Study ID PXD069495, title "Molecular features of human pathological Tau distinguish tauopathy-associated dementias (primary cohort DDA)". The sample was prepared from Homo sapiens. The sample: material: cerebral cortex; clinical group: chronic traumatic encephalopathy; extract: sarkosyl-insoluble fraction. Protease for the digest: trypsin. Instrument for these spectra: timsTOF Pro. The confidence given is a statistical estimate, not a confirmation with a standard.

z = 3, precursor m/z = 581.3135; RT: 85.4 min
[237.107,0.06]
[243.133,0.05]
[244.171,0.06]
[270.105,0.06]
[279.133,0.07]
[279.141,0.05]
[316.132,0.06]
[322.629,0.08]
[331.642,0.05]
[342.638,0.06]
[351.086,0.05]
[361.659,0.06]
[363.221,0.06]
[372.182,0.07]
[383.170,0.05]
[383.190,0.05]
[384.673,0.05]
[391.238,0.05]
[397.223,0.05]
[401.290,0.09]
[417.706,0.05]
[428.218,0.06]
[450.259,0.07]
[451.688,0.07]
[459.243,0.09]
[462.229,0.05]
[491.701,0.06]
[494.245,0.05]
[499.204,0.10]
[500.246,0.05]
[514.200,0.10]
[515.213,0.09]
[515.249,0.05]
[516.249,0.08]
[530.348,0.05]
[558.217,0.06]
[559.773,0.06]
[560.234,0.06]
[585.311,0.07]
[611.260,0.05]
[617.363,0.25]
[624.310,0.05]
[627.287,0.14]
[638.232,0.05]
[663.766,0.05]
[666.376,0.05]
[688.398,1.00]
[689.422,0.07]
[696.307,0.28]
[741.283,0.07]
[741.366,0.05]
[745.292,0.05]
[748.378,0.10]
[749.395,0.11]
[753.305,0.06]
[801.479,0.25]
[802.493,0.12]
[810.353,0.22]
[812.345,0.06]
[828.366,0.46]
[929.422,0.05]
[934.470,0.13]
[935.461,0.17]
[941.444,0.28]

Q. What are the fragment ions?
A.
401.290: y3 +IIR
617.363: y5 +SE
688.398: y6 +A
801.479: y7 +I
514.200: b4
627.287: b5 +I
828.366: b7 +SN
941.444: b8 +L
696.307: b6-H2O
810.353: b7-H2O
462.229: b8-H2O 2+
243.133: internal EI

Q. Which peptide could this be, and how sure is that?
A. HFNDISNLIASEIIR
Match probability: 99%

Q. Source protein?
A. Ras-specific guanine nucleotide-releasing factor 1 (RASGRF1, Q13972), residues 1085 to 1099.